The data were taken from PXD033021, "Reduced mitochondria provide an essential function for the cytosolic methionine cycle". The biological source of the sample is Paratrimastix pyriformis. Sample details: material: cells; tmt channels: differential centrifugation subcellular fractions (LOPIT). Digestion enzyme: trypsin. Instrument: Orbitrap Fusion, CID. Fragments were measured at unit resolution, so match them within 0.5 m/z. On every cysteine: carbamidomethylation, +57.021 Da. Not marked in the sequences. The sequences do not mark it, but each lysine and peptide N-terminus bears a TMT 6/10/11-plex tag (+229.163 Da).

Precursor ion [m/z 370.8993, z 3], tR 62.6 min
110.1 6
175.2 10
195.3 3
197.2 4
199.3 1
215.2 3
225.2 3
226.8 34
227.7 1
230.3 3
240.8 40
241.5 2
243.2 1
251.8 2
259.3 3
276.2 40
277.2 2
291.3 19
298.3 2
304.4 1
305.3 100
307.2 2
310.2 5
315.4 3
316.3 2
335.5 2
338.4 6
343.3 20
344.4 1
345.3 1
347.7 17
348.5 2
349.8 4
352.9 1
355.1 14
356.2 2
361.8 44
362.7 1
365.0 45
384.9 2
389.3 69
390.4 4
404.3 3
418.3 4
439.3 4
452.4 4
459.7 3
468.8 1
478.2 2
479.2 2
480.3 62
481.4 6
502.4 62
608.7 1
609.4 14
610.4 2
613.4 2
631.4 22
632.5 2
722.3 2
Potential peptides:
#1 LHELITR (very high, 99%)
Modified residues: only the fixed ones
Precursor mass error: +0.1 ppm
Backbone bonds with an ion: 6 of 6
Source protein: Dynein heavy chain 8 (PAPYR_5947, A0ABQ8ULL9)
Stretches of unproven order: none
Peaks accounted for:
110.1 6 immonium H
175.2 10 y1
195.3 3 y3++
197.2 4 none
199.3 1 none
215.2 3 none
225.2 3 none
226.8 34 none
227.7 1 none
230.3 3 none
240.8 40 b2++
241.5 2 none
243.2 1 none
251.8 2 none
259.3 3 y2-NH3
276.2 40 y2
277.2 2 none
291.3 19 none
298.3 2 none
304.4 1 none
305.3 100 b3++
307.2 2 none
310.2 5 none
315.4 3 a1
316.3 2 none
335.5 2 none
338.4 6 none
343.3 20 b1
344.4 1 none
345.3 1 none
347.7 17 none
348.5 2 none
349.8 4 none
352.9 1 none
355.1 14 none
356.2 2 none
361.8 44 b4++
362.7 1 none
365.0 45 parent-H2O+++
384.9 2 none
389.3 69 y3
390.4 4 y3 iso1
404.3 3 none
418.3 4 b5++
439.3 4 none
452.4 4 a2
459.7 3 none
468.8 1 none
478.2 2 none
479.2 2 none
480.3 62 b2
481.4 6 b2 iso1
502.4 62 y4
608.7 1 none
609.4 14 b3
610.4 2 b3 iso1
613.4 2 none
631.4 22 y5
632.5 2 y5 iso1
722.3 2 none